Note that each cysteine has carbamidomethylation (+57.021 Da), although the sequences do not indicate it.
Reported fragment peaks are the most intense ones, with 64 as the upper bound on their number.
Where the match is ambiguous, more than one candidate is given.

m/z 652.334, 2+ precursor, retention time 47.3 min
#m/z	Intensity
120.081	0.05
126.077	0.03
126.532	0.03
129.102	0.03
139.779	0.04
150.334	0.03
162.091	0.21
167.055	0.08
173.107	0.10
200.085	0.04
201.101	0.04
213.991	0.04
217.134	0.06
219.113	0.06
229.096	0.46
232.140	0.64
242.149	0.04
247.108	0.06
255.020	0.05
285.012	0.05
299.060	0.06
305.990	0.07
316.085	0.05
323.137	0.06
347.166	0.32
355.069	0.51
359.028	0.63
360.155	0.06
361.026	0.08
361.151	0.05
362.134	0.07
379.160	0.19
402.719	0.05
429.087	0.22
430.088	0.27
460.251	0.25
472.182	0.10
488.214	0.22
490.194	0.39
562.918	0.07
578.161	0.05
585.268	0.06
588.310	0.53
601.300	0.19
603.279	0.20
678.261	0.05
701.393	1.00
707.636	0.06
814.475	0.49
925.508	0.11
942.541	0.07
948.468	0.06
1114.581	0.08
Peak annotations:
120.081: Imm-F
162.091: a(1)
219.113: a(2)
229.096: b(2)-H2O
232.140: y(2)
242.149: int(QL)
247.108: b(2)
347.166: y(3)
362.134: b(3)
460.251: y(4)
472.182: b(4)-H2O
490.194: b(4)
585.268: b(5)-H2O
588.310: y(5)
603.279: b(5)
701.393: y(6)
814.475: y(7)
925.508: y(8)-NH3
942.541: y(8)
1114.581: y(10)
Suggested sequence: (+42.01)-FGDQLLQIDGR, 99%
Mods: acetylation on the N-terminus
Bond coverage: 9 of 10
From protein: Syntenin-2 (SDCBP2, Q9H190)
Organism: Homo sapiens

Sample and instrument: The sample is from Homo sapiens. The peptides result from digestion with trypsin. Fragmentation was carried out by HCD.